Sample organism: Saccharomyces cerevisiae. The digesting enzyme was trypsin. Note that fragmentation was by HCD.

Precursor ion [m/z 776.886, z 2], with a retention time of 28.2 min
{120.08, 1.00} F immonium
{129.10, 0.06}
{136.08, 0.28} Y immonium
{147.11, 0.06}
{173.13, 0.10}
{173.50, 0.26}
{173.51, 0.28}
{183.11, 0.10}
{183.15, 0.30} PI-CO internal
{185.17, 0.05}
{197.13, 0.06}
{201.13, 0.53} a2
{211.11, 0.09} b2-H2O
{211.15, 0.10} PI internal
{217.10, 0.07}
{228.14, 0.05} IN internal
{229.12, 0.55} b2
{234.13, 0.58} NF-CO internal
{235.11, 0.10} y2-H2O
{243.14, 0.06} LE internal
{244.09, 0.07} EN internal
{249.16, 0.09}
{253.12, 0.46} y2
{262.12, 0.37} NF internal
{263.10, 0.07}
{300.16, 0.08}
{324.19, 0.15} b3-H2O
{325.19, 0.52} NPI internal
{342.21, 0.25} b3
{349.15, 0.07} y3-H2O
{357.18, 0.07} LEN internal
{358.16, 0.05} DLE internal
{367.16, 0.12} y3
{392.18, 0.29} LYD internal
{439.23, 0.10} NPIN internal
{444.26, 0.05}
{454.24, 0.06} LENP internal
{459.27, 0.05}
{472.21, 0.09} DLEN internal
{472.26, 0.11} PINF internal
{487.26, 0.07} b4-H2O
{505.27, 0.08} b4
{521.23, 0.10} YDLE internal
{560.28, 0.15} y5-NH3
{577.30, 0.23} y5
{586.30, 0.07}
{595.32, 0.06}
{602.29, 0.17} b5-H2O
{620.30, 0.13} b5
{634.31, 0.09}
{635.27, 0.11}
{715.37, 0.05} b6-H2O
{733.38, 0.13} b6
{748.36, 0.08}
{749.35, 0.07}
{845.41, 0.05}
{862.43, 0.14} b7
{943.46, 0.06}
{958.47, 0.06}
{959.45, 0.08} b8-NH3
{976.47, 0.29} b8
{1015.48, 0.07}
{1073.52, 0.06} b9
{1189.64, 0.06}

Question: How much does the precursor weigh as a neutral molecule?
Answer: It comes to 1551.757 Da, via (m/z − 1.00728) × 2.

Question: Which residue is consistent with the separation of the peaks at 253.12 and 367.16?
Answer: Delta = 114.04; match: asparagine (N) (residue mass 114.04).

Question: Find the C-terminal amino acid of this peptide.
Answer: Serine, symbol S.

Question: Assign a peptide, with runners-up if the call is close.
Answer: EVLYDLENPINFS (firm, 99%)

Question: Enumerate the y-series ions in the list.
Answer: y2, y3 and y5.

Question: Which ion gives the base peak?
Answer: Identity of m/z 120.08: F immonium - the immonium ion of phenylalanine.

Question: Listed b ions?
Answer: b2, b3, b4, b5, b6, b7, b8 and b9.